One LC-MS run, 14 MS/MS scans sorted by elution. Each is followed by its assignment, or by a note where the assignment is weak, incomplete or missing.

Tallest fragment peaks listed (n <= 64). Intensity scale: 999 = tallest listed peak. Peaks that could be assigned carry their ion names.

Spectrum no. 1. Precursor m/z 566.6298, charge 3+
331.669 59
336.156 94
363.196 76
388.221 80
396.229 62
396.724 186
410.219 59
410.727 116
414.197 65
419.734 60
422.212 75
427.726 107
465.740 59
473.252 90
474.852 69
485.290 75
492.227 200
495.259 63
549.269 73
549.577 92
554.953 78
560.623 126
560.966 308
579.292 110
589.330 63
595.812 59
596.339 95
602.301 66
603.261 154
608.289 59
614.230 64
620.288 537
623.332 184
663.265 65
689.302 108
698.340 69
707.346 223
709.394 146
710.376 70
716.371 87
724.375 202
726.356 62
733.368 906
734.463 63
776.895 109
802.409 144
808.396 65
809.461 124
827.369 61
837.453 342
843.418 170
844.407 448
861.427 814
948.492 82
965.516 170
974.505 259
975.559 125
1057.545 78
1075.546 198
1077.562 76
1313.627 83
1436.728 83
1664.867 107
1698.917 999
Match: unidentified

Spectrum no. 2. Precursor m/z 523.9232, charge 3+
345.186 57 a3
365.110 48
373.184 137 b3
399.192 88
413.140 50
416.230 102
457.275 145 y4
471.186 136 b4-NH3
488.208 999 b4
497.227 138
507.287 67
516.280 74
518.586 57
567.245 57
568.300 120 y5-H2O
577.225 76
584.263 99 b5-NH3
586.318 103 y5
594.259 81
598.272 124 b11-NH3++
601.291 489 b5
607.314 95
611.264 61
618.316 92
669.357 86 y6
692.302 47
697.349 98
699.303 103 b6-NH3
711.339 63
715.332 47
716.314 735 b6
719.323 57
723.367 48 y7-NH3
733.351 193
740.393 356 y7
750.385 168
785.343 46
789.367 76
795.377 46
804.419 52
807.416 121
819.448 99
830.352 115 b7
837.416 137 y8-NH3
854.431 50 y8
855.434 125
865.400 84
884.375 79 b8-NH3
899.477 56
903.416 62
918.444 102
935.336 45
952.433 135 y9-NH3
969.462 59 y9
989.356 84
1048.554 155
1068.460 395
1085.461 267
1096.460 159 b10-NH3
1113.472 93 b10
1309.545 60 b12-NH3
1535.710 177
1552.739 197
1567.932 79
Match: RSEDLDNAT[Dehydrated]EVNPK (0.85)

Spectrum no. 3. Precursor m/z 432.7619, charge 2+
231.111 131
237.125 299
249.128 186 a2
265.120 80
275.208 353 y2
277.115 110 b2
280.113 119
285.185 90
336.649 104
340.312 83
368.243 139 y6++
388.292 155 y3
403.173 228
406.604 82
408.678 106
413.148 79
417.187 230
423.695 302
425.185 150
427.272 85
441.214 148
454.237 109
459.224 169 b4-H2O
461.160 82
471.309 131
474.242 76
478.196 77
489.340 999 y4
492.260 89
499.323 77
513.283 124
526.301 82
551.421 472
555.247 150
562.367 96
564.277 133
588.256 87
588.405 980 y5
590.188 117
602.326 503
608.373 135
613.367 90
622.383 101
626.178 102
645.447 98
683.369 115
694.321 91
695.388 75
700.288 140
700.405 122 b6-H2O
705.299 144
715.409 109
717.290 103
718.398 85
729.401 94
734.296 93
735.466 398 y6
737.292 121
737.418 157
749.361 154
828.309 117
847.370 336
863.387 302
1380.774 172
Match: EFVTLKK (0.50) or EFVTIKK (0.50)
The I/L forms fit the peaks equally well.

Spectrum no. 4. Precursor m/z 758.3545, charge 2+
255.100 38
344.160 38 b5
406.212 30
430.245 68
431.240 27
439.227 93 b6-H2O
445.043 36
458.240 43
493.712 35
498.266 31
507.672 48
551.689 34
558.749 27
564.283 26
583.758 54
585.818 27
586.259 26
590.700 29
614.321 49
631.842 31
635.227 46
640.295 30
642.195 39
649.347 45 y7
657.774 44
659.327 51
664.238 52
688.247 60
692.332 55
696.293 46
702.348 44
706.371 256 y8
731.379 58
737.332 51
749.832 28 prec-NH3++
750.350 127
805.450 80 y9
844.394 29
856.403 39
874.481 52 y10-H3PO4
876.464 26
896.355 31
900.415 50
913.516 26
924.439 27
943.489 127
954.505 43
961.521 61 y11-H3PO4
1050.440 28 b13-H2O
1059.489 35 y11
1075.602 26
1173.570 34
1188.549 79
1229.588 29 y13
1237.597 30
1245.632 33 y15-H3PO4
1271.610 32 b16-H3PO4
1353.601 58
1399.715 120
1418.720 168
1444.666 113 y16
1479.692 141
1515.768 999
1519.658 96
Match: ATGGGLSS[Phospho]VGGGSSTIK (0.75) or ATGGGLS[Phospho]SVGGGSSTIK (0.25)
The site of the modification is ambiguous.

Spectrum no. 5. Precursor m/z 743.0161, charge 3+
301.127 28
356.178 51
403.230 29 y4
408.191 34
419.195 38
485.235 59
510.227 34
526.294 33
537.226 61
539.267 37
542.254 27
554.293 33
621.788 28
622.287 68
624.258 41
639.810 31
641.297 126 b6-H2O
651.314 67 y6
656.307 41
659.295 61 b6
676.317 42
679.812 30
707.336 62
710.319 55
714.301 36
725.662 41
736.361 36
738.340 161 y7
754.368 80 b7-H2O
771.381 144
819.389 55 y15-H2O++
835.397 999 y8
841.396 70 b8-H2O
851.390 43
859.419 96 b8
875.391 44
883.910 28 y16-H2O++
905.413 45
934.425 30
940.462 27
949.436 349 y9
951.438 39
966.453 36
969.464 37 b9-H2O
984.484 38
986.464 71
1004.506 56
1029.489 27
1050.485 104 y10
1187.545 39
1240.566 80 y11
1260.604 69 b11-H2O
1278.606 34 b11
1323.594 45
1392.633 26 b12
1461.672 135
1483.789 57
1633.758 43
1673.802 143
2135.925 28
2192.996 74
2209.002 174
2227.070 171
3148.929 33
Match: QLNSESLSQW[Trp->Kynurenin]TNPSTM[Oxidation]ANAK (0.40)

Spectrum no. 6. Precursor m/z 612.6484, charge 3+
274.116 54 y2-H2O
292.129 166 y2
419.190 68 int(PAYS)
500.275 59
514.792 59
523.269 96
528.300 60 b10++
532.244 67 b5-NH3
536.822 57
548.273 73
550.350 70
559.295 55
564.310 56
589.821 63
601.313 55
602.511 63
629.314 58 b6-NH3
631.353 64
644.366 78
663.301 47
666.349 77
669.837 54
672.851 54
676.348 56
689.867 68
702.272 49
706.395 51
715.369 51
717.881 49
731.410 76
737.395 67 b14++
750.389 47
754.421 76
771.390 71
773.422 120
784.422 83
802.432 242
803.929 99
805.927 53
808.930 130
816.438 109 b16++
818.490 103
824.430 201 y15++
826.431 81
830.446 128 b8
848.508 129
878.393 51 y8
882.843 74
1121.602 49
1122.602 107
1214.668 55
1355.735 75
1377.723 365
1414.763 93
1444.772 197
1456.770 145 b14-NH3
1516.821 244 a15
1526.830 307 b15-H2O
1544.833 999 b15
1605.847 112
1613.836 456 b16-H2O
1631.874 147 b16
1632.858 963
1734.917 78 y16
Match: TSGFRPIAKPAYSPASW (0.99)

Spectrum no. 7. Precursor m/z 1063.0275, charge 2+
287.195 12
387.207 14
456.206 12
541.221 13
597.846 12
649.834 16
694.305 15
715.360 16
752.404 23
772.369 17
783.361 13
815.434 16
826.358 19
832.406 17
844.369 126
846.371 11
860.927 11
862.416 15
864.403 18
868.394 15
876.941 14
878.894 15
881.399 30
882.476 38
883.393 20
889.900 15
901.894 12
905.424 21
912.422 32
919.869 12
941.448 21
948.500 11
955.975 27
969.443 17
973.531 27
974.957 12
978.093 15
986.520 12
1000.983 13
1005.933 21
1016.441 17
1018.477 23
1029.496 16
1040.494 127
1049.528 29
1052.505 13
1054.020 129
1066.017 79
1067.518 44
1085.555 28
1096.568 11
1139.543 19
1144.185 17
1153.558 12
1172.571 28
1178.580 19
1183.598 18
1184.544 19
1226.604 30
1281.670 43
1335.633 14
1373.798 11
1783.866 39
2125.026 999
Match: unknown

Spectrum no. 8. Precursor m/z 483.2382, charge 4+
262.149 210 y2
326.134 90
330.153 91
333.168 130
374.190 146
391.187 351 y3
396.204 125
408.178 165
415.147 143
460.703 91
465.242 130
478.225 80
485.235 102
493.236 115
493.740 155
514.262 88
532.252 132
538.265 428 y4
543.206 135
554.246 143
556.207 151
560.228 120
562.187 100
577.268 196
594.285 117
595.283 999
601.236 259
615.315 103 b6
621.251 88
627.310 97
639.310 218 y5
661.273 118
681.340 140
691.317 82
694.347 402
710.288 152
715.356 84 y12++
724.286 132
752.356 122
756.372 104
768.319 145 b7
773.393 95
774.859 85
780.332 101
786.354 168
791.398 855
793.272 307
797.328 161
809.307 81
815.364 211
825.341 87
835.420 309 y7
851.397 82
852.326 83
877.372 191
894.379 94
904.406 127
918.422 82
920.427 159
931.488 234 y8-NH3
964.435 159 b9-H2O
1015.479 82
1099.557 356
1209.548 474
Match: LATQSNEITIPVTFESR with an aluminium ion in place of three protons (+23.958 Da) (unlocalised) (0.90)

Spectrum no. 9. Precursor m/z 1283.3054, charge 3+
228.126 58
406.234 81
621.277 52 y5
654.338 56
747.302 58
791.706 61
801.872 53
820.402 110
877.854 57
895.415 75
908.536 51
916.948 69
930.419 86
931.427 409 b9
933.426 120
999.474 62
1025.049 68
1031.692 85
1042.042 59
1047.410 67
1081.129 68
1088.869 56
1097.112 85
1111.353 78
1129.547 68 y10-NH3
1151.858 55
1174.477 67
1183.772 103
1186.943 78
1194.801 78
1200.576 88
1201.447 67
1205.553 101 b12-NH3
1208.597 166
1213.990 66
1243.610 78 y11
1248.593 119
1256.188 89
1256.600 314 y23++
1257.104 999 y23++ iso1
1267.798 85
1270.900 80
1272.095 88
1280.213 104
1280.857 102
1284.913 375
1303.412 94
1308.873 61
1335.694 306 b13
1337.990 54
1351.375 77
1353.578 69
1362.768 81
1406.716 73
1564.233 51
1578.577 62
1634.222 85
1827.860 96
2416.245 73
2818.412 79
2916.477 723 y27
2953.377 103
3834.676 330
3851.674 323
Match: ALDEVTSSQPPPLPPPPPPAQETQEPSPILDSEETR via the M+1 peak (0.35) or ALDEVTSSQPPPLPPPPPPAQETQ[Deamidated]EPSPILDSEETR (0.05)
The 1 Da shift has two readings: isotope or deamidation.

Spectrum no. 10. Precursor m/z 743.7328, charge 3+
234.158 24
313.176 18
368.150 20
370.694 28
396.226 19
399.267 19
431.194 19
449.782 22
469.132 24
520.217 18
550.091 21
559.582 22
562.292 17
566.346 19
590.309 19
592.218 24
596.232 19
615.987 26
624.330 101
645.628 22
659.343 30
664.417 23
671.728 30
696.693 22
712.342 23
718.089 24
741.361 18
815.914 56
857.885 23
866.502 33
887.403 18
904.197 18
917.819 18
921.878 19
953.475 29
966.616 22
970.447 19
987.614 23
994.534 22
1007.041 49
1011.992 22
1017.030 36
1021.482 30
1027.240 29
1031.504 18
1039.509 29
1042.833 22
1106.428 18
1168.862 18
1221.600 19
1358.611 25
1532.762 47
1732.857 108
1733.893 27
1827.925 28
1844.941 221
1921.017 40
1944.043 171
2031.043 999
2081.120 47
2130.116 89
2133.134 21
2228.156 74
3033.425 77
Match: no confident match

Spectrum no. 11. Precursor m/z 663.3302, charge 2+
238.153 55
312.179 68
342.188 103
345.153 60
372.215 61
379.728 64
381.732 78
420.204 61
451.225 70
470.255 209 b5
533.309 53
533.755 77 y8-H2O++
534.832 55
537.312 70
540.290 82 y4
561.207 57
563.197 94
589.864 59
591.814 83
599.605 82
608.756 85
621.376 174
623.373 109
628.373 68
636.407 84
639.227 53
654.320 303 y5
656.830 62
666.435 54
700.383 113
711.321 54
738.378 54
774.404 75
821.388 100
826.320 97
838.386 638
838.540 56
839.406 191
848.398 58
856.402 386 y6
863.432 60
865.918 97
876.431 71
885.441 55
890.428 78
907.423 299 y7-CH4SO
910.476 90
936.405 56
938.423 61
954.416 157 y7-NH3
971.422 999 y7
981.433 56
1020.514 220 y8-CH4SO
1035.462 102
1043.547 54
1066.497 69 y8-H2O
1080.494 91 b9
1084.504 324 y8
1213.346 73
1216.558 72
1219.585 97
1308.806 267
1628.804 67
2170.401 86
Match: AGLIDW[Oxidation]NM[Oxidation]FVK (0.75)

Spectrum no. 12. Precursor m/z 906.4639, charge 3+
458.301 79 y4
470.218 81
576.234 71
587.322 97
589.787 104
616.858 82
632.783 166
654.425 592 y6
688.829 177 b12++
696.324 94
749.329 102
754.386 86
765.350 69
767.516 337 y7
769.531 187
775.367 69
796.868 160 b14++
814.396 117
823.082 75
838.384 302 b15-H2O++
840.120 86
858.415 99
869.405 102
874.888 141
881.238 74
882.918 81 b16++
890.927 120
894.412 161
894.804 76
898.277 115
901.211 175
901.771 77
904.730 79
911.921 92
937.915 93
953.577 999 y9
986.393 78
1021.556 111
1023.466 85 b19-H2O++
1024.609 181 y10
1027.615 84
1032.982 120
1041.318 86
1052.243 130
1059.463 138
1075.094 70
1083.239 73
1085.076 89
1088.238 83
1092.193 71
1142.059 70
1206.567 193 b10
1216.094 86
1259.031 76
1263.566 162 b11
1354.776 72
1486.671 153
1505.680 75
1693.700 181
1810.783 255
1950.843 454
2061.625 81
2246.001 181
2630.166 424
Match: KTFSHE[Methyl]LSDFGLESTAGEIPVVAIR (0.15) or KTFSHELSD[Methyl]FGLESTAGEIPVVAIR (0.15) or K[Methyl]TFSHELSDFGLESTAGEIPVVAIR (0.10)
The site of the modification is ambiguous.

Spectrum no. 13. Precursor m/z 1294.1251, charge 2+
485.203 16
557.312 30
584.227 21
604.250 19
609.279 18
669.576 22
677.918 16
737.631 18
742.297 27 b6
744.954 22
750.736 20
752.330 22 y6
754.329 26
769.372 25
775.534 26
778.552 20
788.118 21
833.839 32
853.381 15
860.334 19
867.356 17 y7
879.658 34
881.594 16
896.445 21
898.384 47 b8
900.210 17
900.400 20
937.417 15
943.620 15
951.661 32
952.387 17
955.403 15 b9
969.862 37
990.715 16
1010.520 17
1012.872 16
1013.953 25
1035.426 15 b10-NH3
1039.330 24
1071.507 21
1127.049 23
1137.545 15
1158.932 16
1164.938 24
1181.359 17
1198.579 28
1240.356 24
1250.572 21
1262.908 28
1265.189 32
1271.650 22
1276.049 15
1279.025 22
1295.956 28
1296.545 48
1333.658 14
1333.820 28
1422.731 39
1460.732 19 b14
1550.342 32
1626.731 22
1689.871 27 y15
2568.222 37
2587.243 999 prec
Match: GYYEQTGVGPLPVVLFN[Deamidated]GM[Oxidation]PFER (0.80) or GYYEQTGVGPLPVVLFN[Deamidated]GMP[Oxidation]FER (0.05)
The site of the modification is ambiguous.

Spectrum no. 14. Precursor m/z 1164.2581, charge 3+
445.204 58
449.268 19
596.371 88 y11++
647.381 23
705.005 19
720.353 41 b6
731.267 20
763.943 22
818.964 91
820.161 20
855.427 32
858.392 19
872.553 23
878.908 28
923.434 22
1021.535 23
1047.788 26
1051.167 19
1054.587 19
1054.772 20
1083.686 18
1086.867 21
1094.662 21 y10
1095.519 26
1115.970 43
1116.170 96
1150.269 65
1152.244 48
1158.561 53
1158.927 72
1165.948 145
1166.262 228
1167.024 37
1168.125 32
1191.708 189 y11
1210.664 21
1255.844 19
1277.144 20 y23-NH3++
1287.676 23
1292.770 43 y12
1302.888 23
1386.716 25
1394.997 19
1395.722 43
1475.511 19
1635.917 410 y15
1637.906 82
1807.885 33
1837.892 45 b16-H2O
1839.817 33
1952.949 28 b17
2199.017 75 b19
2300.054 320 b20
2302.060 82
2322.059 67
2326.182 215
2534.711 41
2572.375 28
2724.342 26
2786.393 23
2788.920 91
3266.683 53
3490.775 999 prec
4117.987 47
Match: STW[Trp->Kynurenin]EVISNSEDFKNTIPM[Oxidation]VTPPPPPVFSLLK (0.30)

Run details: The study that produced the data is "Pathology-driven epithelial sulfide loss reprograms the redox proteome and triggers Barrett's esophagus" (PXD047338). This sample is of Homo sapiens origin. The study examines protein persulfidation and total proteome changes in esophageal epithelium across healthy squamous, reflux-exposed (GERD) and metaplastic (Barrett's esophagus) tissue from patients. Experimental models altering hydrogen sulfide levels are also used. Recorded for this sample: material: esophageal biopsy. The digest was prepared with trypsin. Note that the instrument was timsTOF Pro 2.